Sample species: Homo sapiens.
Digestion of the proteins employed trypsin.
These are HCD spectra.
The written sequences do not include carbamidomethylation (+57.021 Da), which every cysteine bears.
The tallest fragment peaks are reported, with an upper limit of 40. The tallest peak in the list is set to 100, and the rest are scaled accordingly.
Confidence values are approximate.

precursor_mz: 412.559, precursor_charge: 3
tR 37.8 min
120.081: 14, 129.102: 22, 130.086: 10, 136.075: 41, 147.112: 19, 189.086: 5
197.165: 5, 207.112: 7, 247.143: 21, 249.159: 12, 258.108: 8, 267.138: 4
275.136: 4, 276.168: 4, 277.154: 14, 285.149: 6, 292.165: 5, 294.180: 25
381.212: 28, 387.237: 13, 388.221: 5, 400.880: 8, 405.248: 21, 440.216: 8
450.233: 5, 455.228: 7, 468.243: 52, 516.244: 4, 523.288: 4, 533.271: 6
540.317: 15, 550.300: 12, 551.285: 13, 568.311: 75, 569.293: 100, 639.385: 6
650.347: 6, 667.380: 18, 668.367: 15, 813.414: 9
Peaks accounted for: 147.112 y1 +K, 294.180 y2 +F, 381.212 y3 +S, 468.243 y4 +S, 569.293 y5 +T, 285.149 y5^2, 292.165 b2 +KY, 405.248 b3 +L, 568.311 b4 +Y, 667.380 b5 +V, 129.102 y1-H2O, 130.086 y1-NH3, 276.168 y2-H2O, 277.154 y2-NH3, 450.233 y4-H2O, 813.414 y7-H2O, 275.136 b2-NH3, 387.237 b3-H2O, 388.221 b3-NH3, 550.300 b4-H2O, 551.285 b4-NH3, 650.347 b5-NH3, 540.317 a4, 639.385 a5, 189.086 internal TS, 440.216 internal YLY, 120.081 Imm-F, 136.075 Imm-Y
Suggested sequence: KYLYVTSSFK
Confidence in the match: 99%
Alternative assignments: none close
Modifications: none
Taxon: Homo sapiens
Precursor neutral mass: 1234.655 Da